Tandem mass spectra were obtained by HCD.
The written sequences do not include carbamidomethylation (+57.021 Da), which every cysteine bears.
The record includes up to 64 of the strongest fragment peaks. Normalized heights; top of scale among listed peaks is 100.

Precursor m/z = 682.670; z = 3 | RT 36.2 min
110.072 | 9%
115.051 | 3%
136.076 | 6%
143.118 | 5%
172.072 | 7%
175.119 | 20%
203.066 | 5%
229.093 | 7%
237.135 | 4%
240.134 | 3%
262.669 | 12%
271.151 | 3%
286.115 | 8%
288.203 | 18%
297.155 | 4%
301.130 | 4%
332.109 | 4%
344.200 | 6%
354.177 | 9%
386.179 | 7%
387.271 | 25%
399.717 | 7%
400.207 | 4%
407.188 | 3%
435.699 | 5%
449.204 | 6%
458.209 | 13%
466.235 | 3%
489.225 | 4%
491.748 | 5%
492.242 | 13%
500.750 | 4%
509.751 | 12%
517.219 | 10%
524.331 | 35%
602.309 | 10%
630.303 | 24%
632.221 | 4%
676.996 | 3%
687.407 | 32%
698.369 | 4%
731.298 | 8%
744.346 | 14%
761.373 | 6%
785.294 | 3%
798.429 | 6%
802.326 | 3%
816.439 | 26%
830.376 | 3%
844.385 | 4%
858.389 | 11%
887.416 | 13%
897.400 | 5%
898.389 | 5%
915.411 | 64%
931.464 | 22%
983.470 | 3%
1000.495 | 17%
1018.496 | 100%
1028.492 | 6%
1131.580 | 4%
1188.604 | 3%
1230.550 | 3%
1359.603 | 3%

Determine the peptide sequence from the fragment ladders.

The precursor appears at m/z 682.670 with charge 3+; its neutral mass is 2044.988 Da.

The y series is read from the C-terminus and starts from water plus a proton (19.018):
y1 175.119: +156.101 = R
y2 288.203: +113.084 = L/I
y3 387.271: +99.068 = V
y4 524.331: +137.060 = H
y6 816.439: +292.108 = a gap consistent with E + Y
y7 931.464: +115.025 = D
y8 1018.496: +87.032 = S
y9 1131.580: +113.084 = L/I
y10 1188.604: +57.024 = G
Remaining mass between the last y ion and MH+: 857.39 = an unread stretch

b series, N-terminal residue first, counted from a proton (1.007):
b ion 115.051: +114.044 = a mass that would fit N, or G + G
b ion 271.151: +156.100 = R
b ion 386.179: +115.028 = D
b ion 517.219: +131.040 = M
b ion 630.303: +113.084 = L/I
b ion 744.346: +114.043 = a mass that would fit N, or G + G
b ion 858.389: +114.043 = N
b ion 915.411: +57.022 = G
b ion 1028.492: +113.081 = L/I
b ion 1230.550: +202.058 = a gap consistent with A + M, or D + S
b ion 1359.603: +129.053 = E

Joining the ladders at b 1359.603 and y 524.331: 163.07 = Y

So far the sequence reads [114.044]RDML[114.043]NGLSDEYHVLR, with masses in place of the unread parts. Each L may be isoleucine.

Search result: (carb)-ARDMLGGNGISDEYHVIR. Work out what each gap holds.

114.044: (carb)-A, 114.043 by calculation
114.043: GG, 114.043 by calculation
The peptide's calculated mass is 2044.975 Da.

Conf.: 90%
Fragment annotation:
- 1018.496: y8
- 915.411: b9
- 524.331: y4
- 816.439: y6
- 387.271: y3
- 630.303: b5
- 931.464: y7
- 175.119: y1
- 288.203: y2
- 1000.495: a10
- 744.346: b7
- 458.209: b9^2
- 887.416: a9
- 509.751: y8^2
- 262.669: y4^2
- 858.389: b8
- 602.309: a5
- 517.219: b4
- 110.072: immonium H
- 286.115: int GGNG
- 172.072: int GN
- 399.717: y6-H2O^2
- 386.179: b3
- 229.093: int GGN
- 1028.492: b10
- 798.429: y6-H2O
- 344.200: y5^2
- 449.204: b9-H2O^2
- 136.076: immonium Y
- 898.389: b9-NH3
- 897.400: b9-H2O
- 203.066: int SD
- 237.135: int HV
- 500.750: y8-H2O^2
- 301.130: int YH
- 1131.580: y9
- 332.109: int SDE
- 400.207: y6-NH3^2
- 489.225: a4
- 1230.550: b12
- 466.235: y7^2
- 1188.604: y10
- 1359.603: b13
- 676.996: precursor-NH3^3
- 115.051: b1
- 271.151: b2